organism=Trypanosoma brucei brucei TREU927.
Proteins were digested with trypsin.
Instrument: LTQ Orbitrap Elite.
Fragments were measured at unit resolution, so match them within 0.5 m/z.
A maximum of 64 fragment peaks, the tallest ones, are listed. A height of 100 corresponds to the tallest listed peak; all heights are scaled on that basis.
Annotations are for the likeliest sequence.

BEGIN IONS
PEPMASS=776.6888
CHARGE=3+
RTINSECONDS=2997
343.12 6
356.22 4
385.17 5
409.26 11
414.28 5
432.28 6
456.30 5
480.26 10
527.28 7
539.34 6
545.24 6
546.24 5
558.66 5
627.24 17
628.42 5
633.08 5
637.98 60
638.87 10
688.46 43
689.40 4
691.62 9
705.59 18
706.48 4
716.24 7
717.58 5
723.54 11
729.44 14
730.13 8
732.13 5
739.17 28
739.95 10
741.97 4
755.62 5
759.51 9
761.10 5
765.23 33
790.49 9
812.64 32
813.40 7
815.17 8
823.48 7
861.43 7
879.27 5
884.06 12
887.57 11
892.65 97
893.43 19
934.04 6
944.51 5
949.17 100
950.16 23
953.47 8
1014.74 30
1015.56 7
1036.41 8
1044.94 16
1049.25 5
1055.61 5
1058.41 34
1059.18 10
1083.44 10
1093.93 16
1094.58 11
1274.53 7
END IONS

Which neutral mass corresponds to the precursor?
2327.045 Da [(m/z − 1.00728) × 3].

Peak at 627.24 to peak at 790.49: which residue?
The step is 163.25; tyrosine (Y) has residue mass 163.06 and matches it.

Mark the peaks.
409.26 y3 | 480.26 y4 | 627.24 y5 | 790.49 y6 | 861.43 y7 | 1274.53 y11 | 637.98 y11++ | 688.46 y12++ | 739.17 y13++ | 812.64 y14++ | 892.65 y15++ | 949.17 y16++ | 1014.74 y17++ | 1058.41 y18++ | 1093.93 y19++ | 729.44 y19+++ | 432.28 b5 | 545.24 b6 | 953.47 b9 | 414.28 b5-H2O | 527.28 b6-H2O | 628.42 y5 iso1

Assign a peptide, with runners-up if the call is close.
AAASMLC(cam)FTTPDSNAYFAPHR [0.99]

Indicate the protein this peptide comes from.
Uncharacterized protein (Tb03.27F10.650, Q57WW5), residues 119 to 139.